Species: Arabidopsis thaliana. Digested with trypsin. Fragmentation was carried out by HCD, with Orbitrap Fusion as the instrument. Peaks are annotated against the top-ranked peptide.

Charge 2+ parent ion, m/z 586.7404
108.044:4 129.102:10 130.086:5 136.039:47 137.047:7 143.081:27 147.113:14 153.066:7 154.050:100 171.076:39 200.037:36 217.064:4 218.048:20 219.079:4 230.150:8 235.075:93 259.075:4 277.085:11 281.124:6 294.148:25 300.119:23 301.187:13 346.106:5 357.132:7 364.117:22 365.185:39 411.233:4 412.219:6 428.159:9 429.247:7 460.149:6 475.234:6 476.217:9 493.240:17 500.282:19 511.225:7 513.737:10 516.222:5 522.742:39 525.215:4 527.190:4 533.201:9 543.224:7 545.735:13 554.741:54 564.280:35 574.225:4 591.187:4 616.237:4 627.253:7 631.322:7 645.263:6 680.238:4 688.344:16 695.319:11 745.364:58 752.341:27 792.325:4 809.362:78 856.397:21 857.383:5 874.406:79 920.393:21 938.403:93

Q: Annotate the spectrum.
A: 147.113 = y1, 294.148 = y2, 365.185 = y3, 493.240 = y4, 564.280 = y5, 695.319 = y6, 752.341 = y7, 809.362 = y8, 938.403 = y9, 543.224 = y10++, 235.075 = b2, 364.117 = b3, 680.238 = b7, 129.102 = y1-H2O, 130.086 = y1-NH3, 230.150 = y2-CH4SO, 301.187 = y3-CH4SO, 429.247 = y4-CH4SO, 475.234 = y4-H2O, 476.217 = y4-NH3, 500.282 = y5-CH4SO, 631.322 = y6-CH4SO, 688.344 = y7-CH4SO, 745.364 = y8-CH4SO, 874.406 = y9-CH4SO, 920.393 = y9-H2O, 511.225 = y10-CH4SO++, 171.076 = b2-CH4SO, 217.064 = b2-H2O, 300.119 = b3-CH4SO, 346.106 = b3-H2O, 460.149 = b5-H2O, 591.187 = b6-H2O, 616.237 = b7-CH4SO, 554.741 = precursor-CH4SO++, 219.079 = internal-AM(+15.99), 259.075 = internal-M(+15.99)E-H2O, 277.085 = internal-M(+15.99)E

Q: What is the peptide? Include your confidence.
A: SM(+15.99)EGGMAQAM(+15.99)K (confident)

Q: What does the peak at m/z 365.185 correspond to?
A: The m/z 365.185 peak is y3, meaning the last 3 residues (AMK), charge 1+.

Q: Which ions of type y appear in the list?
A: y1, y2, y3, y4, y5, y6, y7, y8, y9 and y10.

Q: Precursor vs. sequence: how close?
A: The calculated value is m/z 586.7409, and the resulting error is -0.8 ppm.

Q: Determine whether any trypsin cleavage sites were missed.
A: Missed sites: 0.